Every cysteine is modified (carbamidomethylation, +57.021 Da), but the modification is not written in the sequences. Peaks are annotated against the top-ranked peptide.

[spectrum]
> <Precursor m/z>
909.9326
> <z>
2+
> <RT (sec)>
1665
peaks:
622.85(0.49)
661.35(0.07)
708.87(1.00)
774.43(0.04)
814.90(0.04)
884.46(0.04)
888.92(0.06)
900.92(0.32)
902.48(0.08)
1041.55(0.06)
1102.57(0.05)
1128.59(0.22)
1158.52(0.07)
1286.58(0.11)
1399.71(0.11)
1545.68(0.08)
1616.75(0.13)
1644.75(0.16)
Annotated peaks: 661.35: y5, 774.43: y6 +I, 622.85: y10++, 708.87: y12++ +GD, 1158.52: b10, 1286.58: b11 +Q, 1545.68: b13 +QM, 1644.75: b14 +V, 1041.55: y8-NH3, 1128.59: y9-NH3, 1399.71: y12-NH3, 814.90: y14-NH3++, 1616.75: a14, 900.92: parent-H2O++
Hits: {"(ac)-MNDGDVSRQIQQMVR": 0.99}
Modifications: acetylation on the N-terminus
Calculated mass: 1817.8513 Da
Explained intensity: 93%
Protein match: V-type proton ATPase subunit E1 (VHA-E1, Q39258)
Taxon: Arabidopsis thaliana
Stretches of unproven order: M1-D3, G4-D5, V6-Q9, Q12-M13

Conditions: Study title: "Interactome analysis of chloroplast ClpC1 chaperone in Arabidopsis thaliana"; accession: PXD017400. The material is from Arabidopsis thaliana. Digestion protease: trypsin. The mass spectrometer used for acquisition was Q Exactive.